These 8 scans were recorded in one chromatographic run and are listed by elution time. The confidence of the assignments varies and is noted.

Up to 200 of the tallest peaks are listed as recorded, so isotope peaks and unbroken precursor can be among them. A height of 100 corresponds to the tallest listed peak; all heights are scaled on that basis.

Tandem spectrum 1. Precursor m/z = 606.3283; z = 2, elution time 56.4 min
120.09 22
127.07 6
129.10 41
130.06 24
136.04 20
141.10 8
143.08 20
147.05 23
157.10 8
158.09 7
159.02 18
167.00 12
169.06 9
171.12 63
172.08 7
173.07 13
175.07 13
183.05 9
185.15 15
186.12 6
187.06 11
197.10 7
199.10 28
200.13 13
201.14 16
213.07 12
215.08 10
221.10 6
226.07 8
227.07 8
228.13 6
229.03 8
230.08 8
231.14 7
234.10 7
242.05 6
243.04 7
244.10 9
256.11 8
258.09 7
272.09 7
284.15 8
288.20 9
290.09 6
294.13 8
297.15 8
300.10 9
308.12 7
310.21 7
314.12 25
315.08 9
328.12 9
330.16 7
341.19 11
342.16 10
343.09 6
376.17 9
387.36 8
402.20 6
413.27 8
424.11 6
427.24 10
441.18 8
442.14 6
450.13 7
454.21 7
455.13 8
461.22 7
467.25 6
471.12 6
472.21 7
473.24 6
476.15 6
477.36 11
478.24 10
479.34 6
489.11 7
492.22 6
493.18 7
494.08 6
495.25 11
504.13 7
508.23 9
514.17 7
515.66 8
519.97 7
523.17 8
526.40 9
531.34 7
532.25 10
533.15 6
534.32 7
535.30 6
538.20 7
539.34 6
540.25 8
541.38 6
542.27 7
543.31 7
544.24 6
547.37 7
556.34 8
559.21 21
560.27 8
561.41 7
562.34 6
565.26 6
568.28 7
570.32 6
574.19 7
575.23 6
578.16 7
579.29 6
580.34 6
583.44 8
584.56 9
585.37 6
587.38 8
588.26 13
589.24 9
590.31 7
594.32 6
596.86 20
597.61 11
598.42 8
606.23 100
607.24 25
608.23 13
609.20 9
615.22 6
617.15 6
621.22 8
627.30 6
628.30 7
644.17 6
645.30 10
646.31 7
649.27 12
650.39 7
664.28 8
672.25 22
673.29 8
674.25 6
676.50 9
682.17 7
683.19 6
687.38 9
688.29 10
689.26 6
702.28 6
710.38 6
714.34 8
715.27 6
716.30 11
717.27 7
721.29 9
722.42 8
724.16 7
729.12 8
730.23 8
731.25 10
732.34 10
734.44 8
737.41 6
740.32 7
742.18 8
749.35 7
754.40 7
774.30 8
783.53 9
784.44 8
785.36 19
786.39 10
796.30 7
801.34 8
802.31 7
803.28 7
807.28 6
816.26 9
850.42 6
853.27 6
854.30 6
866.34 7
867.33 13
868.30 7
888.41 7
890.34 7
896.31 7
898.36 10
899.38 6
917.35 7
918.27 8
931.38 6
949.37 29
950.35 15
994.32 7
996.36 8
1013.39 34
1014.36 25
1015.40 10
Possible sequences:
1. VVDLLLH[Carbamidomethyl]M[Oxidation]AQ - 0.75
2. something else - 0.25
Measured neutral mass: 1210.642 Da
Labelled peaks:
mz,ion
147.05,y1
559.21,y4
672.25,y5
785.36,y6
898.36,y7
1013.39,y8
199.10,b2
314.12,b3
427.24,b4
540.25,b5
129.10,y1-H2O
171.12,a2
560.27,y4+i
673.29,y5+i
786.39,y6+i
899.38,y7+i
1014.36,y8+i

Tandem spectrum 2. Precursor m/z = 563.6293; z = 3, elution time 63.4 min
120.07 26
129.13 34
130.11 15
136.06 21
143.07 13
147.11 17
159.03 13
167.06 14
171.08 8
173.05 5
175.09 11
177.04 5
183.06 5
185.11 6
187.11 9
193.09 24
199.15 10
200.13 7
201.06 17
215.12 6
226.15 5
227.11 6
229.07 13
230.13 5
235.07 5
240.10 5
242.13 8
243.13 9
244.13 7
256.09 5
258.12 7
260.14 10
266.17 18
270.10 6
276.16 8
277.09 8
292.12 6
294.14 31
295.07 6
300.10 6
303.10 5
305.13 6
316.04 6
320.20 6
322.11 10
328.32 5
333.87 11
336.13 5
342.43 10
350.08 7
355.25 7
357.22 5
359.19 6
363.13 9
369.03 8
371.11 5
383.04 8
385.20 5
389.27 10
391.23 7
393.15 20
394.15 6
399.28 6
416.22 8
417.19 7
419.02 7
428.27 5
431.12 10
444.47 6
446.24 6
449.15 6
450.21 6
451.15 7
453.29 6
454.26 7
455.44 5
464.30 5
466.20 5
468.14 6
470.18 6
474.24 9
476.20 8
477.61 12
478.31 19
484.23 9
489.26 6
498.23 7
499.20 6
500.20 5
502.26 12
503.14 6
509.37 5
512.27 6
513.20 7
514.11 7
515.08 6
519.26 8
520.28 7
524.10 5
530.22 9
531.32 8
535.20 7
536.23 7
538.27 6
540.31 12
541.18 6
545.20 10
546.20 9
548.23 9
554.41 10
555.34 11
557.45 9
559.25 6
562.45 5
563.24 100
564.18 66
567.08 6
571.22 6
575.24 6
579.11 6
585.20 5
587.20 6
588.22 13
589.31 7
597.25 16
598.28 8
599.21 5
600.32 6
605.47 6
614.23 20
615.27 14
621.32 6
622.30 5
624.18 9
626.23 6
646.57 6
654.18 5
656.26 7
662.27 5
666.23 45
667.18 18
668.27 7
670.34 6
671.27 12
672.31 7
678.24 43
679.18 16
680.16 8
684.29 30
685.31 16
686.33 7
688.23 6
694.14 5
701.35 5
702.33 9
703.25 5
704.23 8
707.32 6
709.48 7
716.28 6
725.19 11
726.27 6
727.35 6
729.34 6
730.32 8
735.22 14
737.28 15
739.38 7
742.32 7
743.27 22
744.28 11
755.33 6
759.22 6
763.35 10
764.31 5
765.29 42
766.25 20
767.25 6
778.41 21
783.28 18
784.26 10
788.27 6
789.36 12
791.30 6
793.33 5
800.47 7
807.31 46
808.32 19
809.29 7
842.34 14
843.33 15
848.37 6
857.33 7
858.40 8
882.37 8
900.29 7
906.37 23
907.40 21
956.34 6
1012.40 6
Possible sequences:
1. [Carbamidomethyl]-HVVFGSVVEGM[Oxidation]DVIK - 0.40
2. H[Carbamidomethyl]VVFGSVVEGM[Oxidation]DVIK - 0.35
3. something else - 0.25
The doubt is over which residue is modified.
Measured neutral mass: 1687.866 Da
Labelled peaks for the leading candidate:
mz,ion
147.11,y1
260.14,y2
359.19,y3
474.24,y4
621.32,y5
678.24,y6
807.31,y7
906.37,y8
575.24,y11^2
294.14,b2
393.15,b3
540.31,b4
597.25,b5
684.29,b6
783.28,b7
882.37,b8
167.06,a1
266.17,a2
666.23,b12^2 or b6-H2O
120.07,Imm-F
394.15,b3+i
598.28,b5+i
679.18,y6+i
685.31,b6+i
784.26,b7+i
808.32,y7+i

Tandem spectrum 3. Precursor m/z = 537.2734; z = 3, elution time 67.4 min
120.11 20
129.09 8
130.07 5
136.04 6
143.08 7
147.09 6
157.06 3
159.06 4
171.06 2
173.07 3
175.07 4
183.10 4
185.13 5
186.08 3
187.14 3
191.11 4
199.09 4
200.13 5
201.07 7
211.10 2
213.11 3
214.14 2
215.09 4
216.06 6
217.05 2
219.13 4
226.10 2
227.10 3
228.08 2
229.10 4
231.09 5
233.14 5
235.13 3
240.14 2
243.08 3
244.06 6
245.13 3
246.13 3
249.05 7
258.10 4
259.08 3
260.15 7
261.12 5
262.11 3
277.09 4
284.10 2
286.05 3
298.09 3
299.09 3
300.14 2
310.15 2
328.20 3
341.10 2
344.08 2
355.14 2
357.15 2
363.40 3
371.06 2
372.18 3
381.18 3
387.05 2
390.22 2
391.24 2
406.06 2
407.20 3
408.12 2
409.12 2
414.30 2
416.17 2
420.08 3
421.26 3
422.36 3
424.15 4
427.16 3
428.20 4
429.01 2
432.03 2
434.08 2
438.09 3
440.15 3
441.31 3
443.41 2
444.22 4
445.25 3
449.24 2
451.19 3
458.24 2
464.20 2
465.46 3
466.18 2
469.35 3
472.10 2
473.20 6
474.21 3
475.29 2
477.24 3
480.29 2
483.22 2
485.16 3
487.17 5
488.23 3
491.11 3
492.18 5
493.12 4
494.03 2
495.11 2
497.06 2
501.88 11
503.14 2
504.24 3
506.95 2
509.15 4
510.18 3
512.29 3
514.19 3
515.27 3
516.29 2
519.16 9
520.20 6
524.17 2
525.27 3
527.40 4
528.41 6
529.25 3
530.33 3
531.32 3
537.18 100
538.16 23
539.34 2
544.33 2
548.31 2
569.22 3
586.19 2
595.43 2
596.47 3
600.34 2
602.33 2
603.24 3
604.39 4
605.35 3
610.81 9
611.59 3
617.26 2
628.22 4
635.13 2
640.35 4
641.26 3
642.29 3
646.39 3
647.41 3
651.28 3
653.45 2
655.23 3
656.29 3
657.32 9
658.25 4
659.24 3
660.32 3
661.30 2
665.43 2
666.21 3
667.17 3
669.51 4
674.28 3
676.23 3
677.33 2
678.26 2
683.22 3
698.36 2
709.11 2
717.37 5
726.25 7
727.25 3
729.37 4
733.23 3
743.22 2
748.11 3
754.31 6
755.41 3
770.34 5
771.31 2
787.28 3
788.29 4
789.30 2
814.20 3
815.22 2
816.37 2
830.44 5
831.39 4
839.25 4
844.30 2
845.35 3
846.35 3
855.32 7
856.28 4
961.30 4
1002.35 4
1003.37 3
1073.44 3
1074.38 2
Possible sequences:
1. EFIFAFTNAH[Carbamidomethyl]DIK - 0.55
2. EFIFAFTNAHD[Carbamidomethyl]IK - 0.20
3. something else - 0.25
The doubt is over which residue is modified.
Measured neutral mass: 1608.798 Da
Labelled peaks for the leading candidate:
mz,ion
147.09,y1
260.15,y2
569.22,y4
640.35,y5
754.31,y6
855.32,y7
1002.35,y8
501.88,y8^2
1073.44,y9
610.81,y10^2
277.09,b2
390.22,b3
129.09,y1-H2O
519.16,b4-H2O
249.05,a2
120.11,Imm-F
1003.37,y8+i
1074.38,y9+i

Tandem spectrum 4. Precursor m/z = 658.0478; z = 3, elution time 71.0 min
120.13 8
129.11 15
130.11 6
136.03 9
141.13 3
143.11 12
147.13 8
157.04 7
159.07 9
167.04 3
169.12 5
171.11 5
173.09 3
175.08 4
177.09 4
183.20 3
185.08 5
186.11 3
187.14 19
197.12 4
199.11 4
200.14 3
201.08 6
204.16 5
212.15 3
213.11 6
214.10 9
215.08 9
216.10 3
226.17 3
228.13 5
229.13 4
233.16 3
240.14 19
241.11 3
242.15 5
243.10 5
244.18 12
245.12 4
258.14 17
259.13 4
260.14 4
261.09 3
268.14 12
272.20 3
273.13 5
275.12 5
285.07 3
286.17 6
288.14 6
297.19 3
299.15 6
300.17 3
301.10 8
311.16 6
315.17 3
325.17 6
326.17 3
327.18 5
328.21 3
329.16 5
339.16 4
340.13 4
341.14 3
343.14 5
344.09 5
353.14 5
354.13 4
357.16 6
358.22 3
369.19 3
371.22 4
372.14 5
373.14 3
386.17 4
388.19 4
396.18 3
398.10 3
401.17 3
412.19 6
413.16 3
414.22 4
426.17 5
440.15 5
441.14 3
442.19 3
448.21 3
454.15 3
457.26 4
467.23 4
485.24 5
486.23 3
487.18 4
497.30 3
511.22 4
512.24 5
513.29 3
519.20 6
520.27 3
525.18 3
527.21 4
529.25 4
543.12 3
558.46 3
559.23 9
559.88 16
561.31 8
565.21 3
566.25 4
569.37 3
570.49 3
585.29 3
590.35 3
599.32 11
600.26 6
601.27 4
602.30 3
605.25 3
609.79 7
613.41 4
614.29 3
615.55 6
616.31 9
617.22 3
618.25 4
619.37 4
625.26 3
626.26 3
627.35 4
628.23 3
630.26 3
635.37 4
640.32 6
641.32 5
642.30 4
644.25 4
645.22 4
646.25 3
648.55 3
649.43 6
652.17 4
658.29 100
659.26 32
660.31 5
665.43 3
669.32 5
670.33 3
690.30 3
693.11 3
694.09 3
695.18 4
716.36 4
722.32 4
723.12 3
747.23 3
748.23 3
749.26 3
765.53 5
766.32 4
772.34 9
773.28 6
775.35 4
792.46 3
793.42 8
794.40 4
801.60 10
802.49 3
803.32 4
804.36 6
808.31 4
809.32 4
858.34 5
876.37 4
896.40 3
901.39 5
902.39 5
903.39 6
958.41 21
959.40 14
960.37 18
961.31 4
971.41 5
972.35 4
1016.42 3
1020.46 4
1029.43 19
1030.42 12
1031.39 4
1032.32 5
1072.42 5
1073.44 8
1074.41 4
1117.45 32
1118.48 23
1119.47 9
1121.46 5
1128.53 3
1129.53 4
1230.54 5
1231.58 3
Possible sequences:
1. GVTIASGGVLPNIH[Carbamidomethyl]PELLK - 0.75
2. something else - 0.25
Measured neutral mass: 1971.122 Da
Labelled peaks:
mz,ion
147.13,y1
260.14,y2
187.14,y3^2
599.32,y5
793.42,y6
1020.46,y8
1117.45,y9
665.43,y11^2
801.60,y15^2
958.41,y18^2
157.04,b2
258.14,b3
371.22,b4
442.19,b5
529.25,b6
240.14,b3-H2O
129.11,a2 or y1-H2O
794.40,y6+i
1118.48,y9+i

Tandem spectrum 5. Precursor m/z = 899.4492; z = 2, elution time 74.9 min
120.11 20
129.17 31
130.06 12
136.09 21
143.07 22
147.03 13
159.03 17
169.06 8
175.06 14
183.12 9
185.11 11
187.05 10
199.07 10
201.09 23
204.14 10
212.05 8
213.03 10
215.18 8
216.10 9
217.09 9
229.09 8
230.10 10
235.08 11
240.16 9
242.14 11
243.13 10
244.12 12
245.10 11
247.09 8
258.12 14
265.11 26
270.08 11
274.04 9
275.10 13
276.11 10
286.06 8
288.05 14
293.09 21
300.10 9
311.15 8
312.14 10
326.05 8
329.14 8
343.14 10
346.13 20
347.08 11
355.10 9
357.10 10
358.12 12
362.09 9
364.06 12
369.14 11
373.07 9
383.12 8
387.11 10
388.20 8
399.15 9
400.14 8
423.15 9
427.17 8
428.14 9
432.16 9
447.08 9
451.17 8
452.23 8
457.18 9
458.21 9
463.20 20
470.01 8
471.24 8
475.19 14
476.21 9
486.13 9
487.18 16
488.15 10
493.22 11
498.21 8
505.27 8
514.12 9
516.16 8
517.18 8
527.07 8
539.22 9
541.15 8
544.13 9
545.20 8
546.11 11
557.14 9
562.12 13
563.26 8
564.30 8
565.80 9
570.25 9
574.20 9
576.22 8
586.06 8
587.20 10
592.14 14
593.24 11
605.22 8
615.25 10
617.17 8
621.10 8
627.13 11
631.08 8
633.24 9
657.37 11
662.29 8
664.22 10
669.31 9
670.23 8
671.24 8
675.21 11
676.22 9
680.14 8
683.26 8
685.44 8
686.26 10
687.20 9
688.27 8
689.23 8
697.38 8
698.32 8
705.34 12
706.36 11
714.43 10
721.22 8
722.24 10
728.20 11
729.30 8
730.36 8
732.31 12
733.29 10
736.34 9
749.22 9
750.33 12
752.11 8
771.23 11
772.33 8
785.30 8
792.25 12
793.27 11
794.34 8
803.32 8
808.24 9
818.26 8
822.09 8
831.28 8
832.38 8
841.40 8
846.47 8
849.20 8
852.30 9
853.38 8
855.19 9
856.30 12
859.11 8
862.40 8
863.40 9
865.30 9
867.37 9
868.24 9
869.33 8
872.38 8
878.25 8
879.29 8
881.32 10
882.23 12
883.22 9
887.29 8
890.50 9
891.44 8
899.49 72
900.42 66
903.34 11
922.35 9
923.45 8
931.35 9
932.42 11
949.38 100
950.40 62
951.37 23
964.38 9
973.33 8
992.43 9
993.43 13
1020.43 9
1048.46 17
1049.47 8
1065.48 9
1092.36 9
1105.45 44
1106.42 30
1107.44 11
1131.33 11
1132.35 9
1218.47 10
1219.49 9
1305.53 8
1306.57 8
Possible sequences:
1. EYAESLGVPFLE[Carbamidomethyl]TSAK - 0.30
2. something else - 0.70
Measured neutral mass: 1796.884 Da
Labelled peaks:
mz,ion
147.03,y1
592.14,y5
705.34,y6
852.30,y7
949.38,y8
1048.46,y9
1105.45,y10
1305.53,y12
293.09,b2
364.06,b3
750.33,b7
849.20,b8
574.20,y5-H2O
275.10,b2-H2O
346.13,b3-H2O
562.12,b5-H2O
675.21,b6-H2O
732.31,b7-H2O
831.28,b8-H2O
265.11,a2
722.24,a7
890.50,parent-H2O^2
950.40,y8+i
1049.47,y9+i
1106.42,y10+i

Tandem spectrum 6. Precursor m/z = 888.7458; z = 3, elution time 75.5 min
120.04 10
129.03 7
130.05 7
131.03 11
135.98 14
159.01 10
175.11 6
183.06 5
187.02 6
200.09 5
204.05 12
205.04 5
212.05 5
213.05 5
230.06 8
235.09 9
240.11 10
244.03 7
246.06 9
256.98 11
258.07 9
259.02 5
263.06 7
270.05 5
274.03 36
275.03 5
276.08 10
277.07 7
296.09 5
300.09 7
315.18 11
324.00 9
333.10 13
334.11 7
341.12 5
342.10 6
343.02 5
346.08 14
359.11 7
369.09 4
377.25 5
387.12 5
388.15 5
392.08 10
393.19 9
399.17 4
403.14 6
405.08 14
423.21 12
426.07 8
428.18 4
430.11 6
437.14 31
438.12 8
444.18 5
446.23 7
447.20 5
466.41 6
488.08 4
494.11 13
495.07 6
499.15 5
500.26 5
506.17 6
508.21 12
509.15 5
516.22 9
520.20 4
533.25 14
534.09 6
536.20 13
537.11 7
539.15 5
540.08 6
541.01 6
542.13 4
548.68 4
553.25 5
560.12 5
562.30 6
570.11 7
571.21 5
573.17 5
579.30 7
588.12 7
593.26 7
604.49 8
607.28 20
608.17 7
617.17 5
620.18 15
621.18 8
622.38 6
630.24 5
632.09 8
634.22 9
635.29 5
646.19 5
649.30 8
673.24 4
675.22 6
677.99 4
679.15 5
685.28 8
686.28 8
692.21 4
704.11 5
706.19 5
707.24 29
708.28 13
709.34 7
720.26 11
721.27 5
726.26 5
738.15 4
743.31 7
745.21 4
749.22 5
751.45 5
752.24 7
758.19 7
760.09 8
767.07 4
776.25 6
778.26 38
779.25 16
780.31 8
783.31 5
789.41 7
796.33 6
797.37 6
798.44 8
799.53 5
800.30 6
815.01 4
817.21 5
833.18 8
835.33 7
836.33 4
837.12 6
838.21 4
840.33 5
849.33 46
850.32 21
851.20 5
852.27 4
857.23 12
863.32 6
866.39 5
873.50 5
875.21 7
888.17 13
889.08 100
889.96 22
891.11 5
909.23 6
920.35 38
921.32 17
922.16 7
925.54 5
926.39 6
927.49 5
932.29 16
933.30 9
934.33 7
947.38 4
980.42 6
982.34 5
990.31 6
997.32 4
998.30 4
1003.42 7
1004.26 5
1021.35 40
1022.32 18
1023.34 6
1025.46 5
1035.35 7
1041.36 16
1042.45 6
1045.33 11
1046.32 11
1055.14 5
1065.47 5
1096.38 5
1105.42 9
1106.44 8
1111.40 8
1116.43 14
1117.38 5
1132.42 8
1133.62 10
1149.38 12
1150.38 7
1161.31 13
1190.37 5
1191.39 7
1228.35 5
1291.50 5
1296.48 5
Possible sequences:
1. LC[Carbamidomethyl]YVALDFEQEM[Oxidation]QTAAASSSLE[Carbamidomethyl]K - 0.70
2. something else - 0.30
Measured neutral mass: 2663.216 Da
Labelled peaks:
mz,ion
333.10,y2
446.23,y3
533.25,y4
620.18,y5
707.24,y6
778.26,y7
849.33,y8
920.35,y9
1021.35,y10
1296.48,y12
274.03,b2
437.14,b3
536.20,b4
607.28,b5
720.26,b6
835.33,b7
982.34,b8
1111.40,b9
758.19,b12^2
246.06,a2
120.04,Imm-F
135.98,Imm-Y
438.12,b3+i
534.09,y4+i
608.17,b5+i
621.18,y5+i
708.28,y6+i
721.27,b6+i
779.25,y7+i
836.33,b7+i
850.32,y8+i
921.32,y9+i
1022.32,y10+i

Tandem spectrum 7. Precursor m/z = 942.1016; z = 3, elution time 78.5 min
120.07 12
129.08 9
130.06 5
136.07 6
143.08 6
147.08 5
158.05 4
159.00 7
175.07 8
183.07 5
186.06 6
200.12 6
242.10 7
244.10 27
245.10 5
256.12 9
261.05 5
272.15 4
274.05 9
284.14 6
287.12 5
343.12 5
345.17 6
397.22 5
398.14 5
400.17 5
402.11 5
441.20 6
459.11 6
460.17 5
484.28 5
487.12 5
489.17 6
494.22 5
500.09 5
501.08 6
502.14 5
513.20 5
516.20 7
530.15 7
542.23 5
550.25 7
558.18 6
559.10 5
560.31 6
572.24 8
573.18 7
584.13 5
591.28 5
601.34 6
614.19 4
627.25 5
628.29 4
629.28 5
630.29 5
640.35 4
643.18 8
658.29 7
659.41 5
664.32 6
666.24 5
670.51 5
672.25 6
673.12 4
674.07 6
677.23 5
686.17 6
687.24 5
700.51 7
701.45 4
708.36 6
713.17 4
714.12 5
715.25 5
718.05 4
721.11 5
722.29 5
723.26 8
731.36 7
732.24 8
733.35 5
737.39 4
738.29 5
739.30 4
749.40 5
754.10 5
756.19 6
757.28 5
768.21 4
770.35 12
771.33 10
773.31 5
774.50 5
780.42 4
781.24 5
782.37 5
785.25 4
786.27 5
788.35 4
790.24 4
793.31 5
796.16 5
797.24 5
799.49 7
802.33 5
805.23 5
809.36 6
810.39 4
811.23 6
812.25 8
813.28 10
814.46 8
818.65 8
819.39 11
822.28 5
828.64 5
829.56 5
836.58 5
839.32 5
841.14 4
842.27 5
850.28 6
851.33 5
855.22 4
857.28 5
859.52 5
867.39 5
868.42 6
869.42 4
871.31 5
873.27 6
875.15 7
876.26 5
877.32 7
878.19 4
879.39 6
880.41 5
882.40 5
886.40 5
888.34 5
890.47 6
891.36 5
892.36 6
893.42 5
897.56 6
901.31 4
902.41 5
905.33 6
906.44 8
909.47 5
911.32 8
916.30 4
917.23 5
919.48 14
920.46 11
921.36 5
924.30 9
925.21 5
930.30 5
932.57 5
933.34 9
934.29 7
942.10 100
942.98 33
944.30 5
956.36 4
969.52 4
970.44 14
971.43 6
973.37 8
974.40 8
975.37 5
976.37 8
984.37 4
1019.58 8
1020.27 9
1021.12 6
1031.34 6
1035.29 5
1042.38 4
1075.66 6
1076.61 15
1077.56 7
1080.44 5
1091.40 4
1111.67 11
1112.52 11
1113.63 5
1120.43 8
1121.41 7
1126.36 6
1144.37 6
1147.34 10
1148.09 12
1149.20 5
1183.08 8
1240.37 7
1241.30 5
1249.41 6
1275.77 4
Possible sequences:
1. ADDDIAALVIDNGSGMC[Carbamidomethyl]KAGFAGDDAPR picked at isotope +2 - 0.30
2. something else - 0.70
Measured neutral mass: 2823.283 Da (M+2 peak)
Labelled peaks:
mz,ion
175.07,y1
272.15,y2
343.12,y3
905.33,y9
976.37,y10
770.35,y15^2
1019.58,y20^2
1111.67,y22^2
1147.34,y23^2
530.15,b5
601.34,b6
672.25,b7
924.30,b18^2
1183.08,b24^2
274.05,a3
120.07,Imm-F

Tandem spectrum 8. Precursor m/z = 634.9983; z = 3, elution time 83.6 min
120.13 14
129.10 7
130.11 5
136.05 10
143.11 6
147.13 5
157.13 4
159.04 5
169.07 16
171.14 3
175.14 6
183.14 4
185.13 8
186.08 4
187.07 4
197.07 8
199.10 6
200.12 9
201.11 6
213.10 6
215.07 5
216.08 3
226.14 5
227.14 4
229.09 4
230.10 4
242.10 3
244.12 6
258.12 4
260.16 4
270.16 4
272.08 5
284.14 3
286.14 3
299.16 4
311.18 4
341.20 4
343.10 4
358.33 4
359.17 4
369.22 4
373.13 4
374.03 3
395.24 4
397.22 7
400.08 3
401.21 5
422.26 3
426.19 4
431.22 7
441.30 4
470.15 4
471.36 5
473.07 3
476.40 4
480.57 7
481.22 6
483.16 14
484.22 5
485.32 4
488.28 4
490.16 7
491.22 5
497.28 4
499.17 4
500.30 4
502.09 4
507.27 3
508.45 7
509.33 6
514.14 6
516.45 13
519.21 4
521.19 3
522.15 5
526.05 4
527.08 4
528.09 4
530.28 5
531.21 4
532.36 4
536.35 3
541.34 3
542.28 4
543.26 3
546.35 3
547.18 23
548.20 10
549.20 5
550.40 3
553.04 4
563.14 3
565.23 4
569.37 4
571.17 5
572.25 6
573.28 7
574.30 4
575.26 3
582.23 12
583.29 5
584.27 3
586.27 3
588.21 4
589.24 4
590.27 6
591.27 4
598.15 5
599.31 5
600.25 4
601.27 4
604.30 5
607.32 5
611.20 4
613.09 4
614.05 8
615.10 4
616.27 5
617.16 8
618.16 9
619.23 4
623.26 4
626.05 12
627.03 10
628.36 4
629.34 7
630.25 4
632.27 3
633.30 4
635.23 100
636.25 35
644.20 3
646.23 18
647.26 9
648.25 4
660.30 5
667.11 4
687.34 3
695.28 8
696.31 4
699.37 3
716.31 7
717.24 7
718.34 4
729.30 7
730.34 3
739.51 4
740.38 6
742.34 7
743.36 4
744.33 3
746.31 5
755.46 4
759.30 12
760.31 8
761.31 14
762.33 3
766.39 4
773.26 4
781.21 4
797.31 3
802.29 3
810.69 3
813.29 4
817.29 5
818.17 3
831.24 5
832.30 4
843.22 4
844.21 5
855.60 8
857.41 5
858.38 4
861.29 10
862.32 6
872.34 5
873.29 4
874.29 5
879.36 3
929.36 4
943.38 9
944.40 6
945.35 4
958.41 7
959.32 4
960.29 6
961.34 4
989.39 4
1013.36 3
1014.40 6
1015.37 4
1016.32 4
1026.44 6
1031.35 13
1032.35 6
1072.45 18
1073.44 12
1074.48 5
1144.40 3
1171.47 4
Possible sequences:
1. QAFD[Carbamidomethyl]NIDVAILVGAM[Oxidation]PR - 0.65
2. [Carbamidomethyl]-QAFDNIDVAILVGAM[Oxidation]PR - 0.05
3. something else - 0.30
The doubt is over which residue is modified.
Measured neutral mass: 1901.973 Da
Labelled peaks for the leading candidate:
mz,ion
272.08,y2
490.16,y4
547.18,y5
646.23,y6
759.30,y7
872.34,y8
943.38,y9
200.12,b2
519.21,b4
746.31,b6
861.29,b7
960.29,b8
480.57,b8^2
1031.35,b9
516.45,b9^2
1144.40,b10
120.13,Imm-F
548.20,y5+i
647.26,y6+i
862.32,b7+i
944.40,y9+i
961.34,b8+i
1032.35,b9+i

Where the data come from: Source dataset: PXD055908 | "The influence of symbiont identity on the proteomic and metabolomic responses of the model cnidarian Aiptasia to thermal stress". Source species: Exaiptasia diaphana. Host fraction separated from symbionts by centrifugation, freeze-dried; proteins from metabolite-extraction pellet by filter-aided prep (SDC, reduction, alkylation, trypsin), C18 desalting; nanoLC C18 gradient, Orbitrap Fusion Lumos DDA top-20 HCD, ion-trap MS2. Sample conditions: material: host tissue fraction (symbionts removed). Protein cleavage by trypsin. Note that the data were acquired on Orbitrap Fusion Lumos with HCD fragmentation. Expect fragment mass errors of up to 0.5 m/z.